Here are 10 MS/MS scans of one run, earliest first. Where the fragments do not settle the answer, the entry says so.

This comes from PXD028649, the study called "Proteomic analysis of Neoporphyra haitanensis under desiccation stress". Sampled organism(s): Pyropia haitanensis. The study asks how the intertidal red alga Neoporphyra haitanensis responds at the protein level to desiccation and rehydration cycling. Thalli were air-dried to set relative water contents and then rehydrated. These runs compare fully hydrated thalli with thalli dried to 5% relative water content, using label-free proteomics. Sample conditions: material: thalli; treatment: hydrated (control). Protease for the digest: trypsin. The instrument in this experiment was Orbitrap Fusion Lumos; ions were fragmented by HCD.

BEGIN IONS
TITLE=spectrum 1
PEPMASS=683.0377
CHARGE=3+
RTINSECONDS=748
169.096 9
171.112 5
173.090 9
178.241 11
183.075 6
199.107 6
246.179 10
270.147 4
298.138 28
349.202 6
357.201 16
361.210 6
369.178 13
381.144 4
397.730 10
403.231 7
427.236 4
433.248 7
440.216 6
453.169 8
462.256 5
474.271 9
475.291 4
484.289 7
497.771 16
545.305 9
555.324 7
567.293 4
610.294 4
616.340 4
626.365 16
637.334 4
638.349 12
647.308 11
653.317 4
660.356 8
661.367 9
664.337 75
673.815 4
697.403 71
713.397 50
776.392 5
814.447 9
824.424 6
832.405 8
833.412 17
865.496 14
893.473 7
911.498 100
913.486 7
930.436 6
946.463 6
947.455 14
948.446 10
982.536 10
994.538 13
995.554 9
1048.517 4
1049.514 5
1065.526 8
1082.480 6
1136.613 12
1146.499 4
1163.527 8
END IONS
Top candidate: AAAAAPAAGAPATAAPATAPAGAGAK with an M+2 precursor 60%
Ion assignments:
y5: 403.23
y6: 474.27
y10: 814.45
y11: 911.50
y12: 982.54
y14-H2O: 1136.61

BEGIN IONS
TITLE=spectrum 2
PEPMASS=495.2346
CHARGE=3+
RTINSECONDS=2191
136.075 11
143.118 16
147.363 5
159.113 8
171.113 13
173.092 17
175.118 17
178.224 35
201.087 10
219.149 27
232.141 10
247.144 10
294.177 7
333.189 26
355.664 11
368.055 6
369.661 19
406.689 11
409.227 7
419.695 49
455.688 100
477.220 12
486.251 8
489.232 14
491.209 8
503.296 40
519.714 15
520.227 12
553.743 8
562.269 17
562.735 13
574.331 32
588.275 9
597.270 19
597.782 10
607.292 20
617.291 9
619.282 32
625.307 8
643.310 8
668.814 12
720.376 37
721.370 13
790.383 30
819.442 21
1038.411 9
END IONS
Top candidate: FVIGGPEGDAGLTGR, carrying a calcium ion in place of two protons (+37.947 Da) at an undetermined site 90%
Ion assignments:
y1: 175.12
a2: 219.15
y2: 232.14
b2: 247.14
y3: 333.19
prec-H2O³⁺: 489.23
y5: 503.30
y12²⁺: 562.74
y6: 574.33
y13²⁺: 619.28
y14²⁺: 668.81
b11: 1038.41

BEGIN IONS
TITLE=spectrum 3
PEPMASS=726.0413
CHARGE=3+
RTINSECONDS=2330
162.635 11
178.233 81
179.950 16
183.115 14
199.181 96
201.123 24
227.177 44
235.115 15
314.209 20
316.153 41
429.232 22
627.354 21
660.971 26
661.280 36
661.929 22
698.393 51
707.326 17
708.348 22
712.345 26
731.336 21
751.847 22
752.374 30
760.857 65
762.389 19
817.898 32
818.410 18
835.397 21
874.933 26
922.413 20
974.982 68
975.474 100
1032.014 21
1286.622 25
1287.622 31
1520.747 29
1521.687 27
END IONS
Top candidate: ILSLDLPHGGHLSHGFMTDK with an M+1 precursor 90%
Ion assignments:
a2: 199.18
b2: 227.18
b3: 314.21
int SLD: 316.15
b12²⁺: 627.35
y13²⁺: 712.35
y14-H2O²⁺: 751.85
y14²⁺: 760.86
y8: 922.41
y18²⁺: 974.98

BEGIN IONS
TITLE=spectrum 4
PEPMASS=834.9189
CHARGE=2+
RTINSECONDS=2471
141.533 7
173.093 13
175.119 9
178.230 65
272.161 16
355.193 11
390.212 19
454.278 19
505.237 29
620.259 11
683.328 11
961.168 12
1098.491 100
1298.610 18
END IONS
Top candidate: TAVVTVPAYFN[+0.9840]DSQR 98%
Ion assignments:
b2: 173.09
y1: 175.12
b3: 272.16
y3: 390.21
y4: 505.24
y5: 620.26
y9: 1098.49
y11: 1298.61

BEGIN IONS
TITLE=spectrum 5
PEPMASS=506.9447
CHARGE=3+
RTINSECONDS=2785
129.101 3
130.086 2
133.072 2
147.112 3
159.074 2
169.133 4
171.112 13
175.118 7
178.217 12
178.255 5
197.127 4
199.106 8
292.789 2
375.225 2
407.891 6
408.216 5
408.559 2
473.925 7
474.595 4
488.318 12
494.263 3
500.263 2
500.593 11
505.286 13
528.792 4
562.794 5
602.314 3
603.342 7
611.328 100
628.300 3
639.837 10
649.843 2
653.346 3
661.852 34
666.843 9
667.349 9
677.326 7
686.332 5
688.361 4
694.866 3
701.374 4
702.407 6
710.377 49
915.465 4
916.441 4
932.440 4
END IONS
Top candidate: VPTPDVSVVDLTVR with a sodium ion in place of a proton (+21.982 Da); the site is not settled 90%
Ion assignments:
a2: 169.13
int PT-CO: 171.11
y1: 175.12
b2: 197.13
int PT: 199.11
y4: 488.32
y10²⁺: 562.79
y11-H2O²⁺: 602.31
y5: 603.34
y11²⁺: 611.33
y12-NH3²⁺: 653.35
y12²⁺: 661.85
y13-H2O²⁺: 701.37
y6: 702.41
y13²⁺: 710.38

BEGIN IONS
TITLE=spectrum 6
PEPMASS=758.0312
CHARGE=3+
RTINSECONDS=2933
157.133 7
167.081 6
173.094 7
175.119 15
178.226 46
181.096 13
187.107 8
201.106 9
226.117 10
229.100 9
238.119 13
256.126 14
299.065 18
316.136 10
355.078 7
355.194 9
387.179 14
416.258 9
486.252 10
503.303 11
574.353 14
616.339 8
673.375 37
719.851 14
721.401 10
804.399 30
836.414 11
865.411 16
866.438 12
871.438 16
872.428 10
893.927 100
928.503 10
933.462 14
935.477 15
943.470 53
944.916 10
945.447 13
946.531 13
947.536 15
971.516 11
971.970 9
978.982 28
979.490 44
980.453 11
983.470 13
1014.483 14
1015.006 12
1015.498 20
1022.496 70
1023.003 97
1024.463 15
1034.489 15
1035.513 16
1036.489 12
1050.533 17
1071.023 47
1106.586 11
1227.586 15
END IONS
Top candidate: not identified

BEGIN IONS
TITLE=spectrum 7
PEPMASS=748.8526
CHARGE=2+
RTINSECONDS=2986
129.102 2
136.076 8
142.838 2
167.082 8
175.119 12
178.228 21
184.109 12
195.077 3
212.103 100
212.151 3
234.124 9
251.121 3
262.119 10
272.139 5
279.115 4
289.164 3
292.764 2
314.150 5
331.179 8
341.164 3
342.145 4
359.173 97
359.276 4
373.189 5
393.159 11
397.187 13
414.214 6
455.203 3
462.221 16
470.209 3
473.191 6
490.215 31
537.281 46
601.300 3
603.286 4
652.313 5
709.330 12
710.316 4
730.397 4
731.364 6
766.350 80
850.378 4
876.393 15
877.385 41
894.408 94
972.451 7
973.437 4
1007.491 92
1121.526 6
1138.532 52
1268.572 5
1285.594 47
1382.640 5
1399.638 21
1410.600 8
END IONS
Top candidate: PNFMIQGGDFTNR 99%
Ion assignments:
y1: 175.12
a2: 184.11
b2-NH3: 195.08
b2: 212.10
int NF-CO: 234.12
int FM-CO: 251.12
int NF: 262.12
y2-NH3: 272.14
int FM: 279.12
y2: 289.16
a3: 331.18
b3-H2O: 341.16
b3-NH3: 342.15
b3: 359.17
y3-NH3: 373.19
int NFM: 393.16
a4: 462.22
b4-NH3: 473.19
b4: 490.22
y4: 537.28
y5: 652.31
y6: 709.33
b6: 731.36
y7: 766.35
y8-H2O: 876.39
y8-NH3: 877.39
y8: 894.41
y9: 1007.49
y10-NH3: 1121.53
y10: 1138.53
y11-NH3: 1268.57
y11: 1285.59
y12-NH3: 1382.64
y12: 1399.64

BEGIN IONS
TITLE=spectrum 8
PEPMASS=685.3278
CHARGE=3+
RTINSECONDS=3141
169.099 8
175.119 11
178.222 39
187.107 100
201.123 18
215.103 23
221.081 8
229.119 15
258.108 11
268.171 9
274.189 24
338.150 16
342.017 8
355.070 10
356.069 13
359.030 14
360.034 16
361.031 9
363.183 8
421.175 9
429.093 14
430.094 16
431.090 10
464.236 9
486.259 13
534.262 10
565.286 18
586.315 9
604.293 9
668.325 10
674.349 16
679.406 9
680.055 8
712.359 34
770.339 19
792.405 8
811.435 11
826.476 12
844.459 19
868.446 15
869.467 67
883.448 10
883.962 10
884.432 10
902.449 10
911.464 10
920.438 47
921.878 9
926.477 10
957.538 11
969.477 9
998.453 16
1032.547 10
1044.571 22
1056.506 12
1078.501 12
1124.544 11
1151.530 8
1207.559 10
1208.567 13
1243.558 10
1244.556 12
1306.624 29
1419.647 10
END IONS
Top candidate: DVGAEYIVESTGVFTTTDK plus a sodium ion in place of a proton (+21.982 Da), site not determined 90%
Ion assignments:
a2: 187.11
b2: 215.10
int GAE: 258.11
y3: 363.18
int GAEY: 421.18
y4: 464.24
y5: 565.29
y6: 712.36
y7: 811.44
y8: 868.45
y17²⁺: 920.44
y9: 969.48
b9: 998.45
y10: 1056.51
y11: 1207.56
y11 iso1: 1208.57
b12: 1243.56
b12 iso1: 1244.56
y12: 1306.62

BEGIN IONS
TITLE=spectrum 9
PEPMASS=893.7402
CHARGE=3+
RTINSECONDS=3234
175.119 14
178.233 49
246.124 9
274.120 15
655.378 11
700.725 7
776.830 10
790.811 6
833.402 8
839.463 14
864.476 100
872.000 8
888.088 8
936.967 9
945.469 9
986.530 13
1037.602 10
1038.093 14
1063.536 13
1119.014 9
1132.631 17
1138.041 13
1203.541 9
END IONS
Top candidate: SWMAAQDQPHENFIFPEEVLPR plus a calcium ion in place of two protons (+37.947 Da), site not determined 40%
Ion assignments:
y1: 175.12
a2: 246.12
b2: 274.12
b13²⁺: 790.81
y7: 839.46
y8: 986.53
y19²⁺: 1138.04
y20²⁺: 1203.54

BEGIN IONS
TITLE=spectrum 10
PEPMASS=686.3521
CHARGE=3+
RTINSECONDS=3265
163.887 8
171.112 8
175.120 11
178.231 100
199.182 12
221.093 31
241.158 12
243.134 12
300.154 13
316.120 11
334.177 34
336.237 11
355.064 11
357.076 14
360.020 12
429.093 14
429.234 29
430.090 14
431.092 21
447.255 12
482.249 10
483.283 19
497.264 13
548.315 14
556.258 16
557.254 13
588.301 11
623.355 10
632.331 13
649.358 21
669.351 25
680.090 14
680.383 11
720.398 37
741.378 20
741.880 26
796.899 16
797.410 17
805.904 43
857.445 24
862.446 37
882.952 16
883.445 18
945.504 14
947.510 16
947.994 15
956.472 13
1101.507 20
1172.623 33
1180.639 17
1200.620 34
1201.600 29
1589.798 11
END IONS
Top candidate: YGILEGLMTTVHATTATQK, carrying a sodium ion in place of a proton (+21.982 Da) at an undetermined site 40%
Ion assignments:
b2: 221.09
b3: 334.18
y8²⁺: 429.23
b4: 447.26
y5: 548.32
y6-NH3: 632.33
y6: 649.36
y7: 720.40
b15-H2O²⁺: 796.90
b15²⁺: 805.90
y8: 857.45
y16²⁺: 862.45
b17-H2O²⁺: 882.95
y18²⁺: 947.51
b10: 1101.51
b11: 1200.62